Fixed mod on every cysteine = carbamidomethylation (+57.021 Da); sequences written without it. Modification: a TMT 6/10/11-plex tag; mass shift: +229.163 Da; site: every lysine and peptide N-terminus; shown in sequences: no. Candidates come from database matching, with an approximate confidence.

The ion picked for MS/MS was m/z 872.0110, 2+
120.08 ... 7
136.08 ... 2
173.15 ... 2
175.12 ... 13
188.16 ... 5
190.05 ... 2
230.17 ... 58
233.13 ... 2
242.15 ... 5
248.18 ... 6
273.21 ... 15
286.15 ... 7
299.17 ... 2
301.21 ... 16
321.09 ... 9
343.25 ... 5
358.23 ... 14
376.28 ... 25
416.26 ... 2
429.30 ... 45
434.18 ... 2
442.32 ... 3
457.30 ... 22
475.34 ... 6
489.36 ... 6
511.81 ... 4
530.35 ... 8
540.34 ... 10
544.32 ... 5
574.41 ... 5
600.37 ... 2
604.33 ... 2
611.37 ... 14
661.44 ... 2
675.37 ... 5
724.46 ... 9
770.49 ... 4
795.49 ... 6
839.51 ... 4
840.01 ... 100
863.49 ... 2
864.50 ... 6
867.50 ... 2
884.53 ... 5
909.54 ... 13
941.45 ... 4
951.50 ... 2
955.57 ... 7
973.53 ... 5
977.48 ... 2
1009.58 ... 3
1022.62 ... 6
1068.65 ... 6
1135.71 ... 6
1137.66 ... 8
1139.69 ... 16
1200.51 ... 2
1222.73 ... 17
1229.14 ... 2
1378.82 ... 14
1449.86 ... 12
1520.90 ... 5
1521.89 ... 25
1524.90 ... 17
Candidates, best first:
1. AGVM[Oxidation]ALANLLQIQR: 99%
Chemical formula: C73[13C]4H136N21[15N]O21S
Calculated mass: 1742.0076 Da
Mass error: -0.1 ppm
Bonds covered: 11 of 13
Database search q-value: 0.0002
Species: Homo sapiens
Neutral mass: 1742.007 Da
Fragment ions: 175.12 = y1; 230.17 = whole tag; 273.21 = a1; 286.15 = y2-NH3; 299.17 = internal LAN; 301.21 = b1; 358.23 = b2; 416.26 = y3; 429.30 = a3; 457.30 = b3; 540.34 = b4-CH4SO; 544.32 = y4; 604.33 = b4; 611.37 = b5-CH4SO; 675.37 = b5; 770.49 = y6; 795.49 = b7-CH4SO; 840.01 = precursor-CH4SO^2; 863.49 = precursor-NH3^2; 867.50 = y7-NH3; 884.53 = y7; 909.54 = b8-CH4SO; 955.57 = y8; 973.53 = b8; 1022.62 = b9-CH4SO; 1068.65 = y9; 1135.71 = b10-CH4SO; 1139.69 = y10; 1222.73 = y11-CH4SO; 1378.82 = y13-CH4SO

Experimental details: The material is from Homo sapiens. Conditions of this sample: material: lung tissue; clinical group: never-smoker lung adenocarcinoma without EGFR or ALK alteration; extract: tryptic peptides, high-pH reversed-phase fraction, global proteome; fraction: 10. The peptides come from proteins digested with trypsin. Instrument: Q Exactive; fragmentation: HCD.